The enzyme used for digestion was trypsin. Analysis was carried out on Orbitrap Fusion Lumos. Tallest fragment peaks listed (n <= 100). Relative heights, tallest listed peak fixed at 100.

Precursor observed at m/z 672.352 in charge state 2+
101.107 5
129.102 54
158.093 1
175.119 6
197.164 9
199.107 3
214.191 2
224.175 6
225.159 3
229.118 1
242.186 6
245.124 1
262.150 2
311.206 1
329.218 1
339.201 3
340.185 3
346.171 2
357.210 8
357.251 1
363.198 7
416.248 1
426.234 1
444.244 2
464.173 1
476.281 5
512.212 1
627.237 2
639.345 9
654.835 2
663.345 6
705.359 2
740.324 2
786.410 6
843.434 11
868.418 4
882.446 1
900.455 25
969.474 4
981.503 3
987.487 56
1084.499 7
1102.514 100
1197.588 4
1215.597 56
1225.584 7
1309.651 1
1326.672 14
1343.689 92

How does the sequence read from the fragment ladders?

The precursor, m/z 672.352 with charge state 2+, has neutral mass 1342.689 Da.

We read the y series from the C-terminus, starting from water plus a proton (19.018):
y1 175.119: +156.101 = R
y2 262.150: +87.031 = S
y3 363.198: +101.048 = T
y4 476.281: +113.083 = L/I
y5 639.345: +163.064 = Y
y6 786.410: +147.065 = F
y7 843.434: +57.024 = G
y8 900.455: +57.021 = G
y9 987.487: +87.032 = S
y10 1102.514: +115.027 = D
y11 1215.597: +113.083 = L/I
From the end of the y ladder to the whole peptide (MH+): 128.10 = K

Take a proton (1.007) as the start and read the b series from the N-terminus:
b2 242.186: +241.179 = possibly K + L/I (order not shown)
b3 357.210: +115.024 = D
b4 444.244: +87.034 = S
b? 705.359: +261.115 = possibly F + N (order not shown)
b? 868.418: +163.059 = Y
b? 981.503: +113.085 = L/I
From the last b ion to the whole peptide (MH+, less water): 344.18 = unidentified residues

The matched peptide is KLDSGGFYITSR, calculated mass 1342.688 Da. The steps do not tell L from I, so the letters chosen there are not shown by the ladders.

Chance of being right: 99%
Fragment matches: {"101.11": "a(1)", "158.09": "y(1)-NH3", "175.12": "y(1)", "214.19": "a(2)", "224.18": "b(2)-H2O", "225.16": "b(2)-NH3", "229.12": "int LD", "242.19": "b(2)", "245.12": "y(2)-NH3", "262.15": "y(2)", "329.22": "a(3)", "339.20": "b(3)-H2O", "340.19": "b(3)-NH3", "346.17": "y(3)-NH3", "357.21": "b(3)", "363.20": "y(3)", "416.25": "a(4)", "426.23": "b(4)-H2O", "444.24": "b(4)", "476.28": "y(4)", "639.35": "y(5)", "663.35": "parent-H2O++", "705.36": "b(7)", "786.41": "y(6)", "843.43": "y(7)", "868.42": "b(8)", "882.45": "y(8)-H2O", "900.46": "y(8)", "969.47": "y(9)-H2O", "981.50": "b(9)", "987.49": "y(9)", "1084.50": "y(10)-H2O", "1102.51": "y(10)", "1197.59": "y(11)-H2O", "1215.60": "y(11)", "1343.69": "parent"}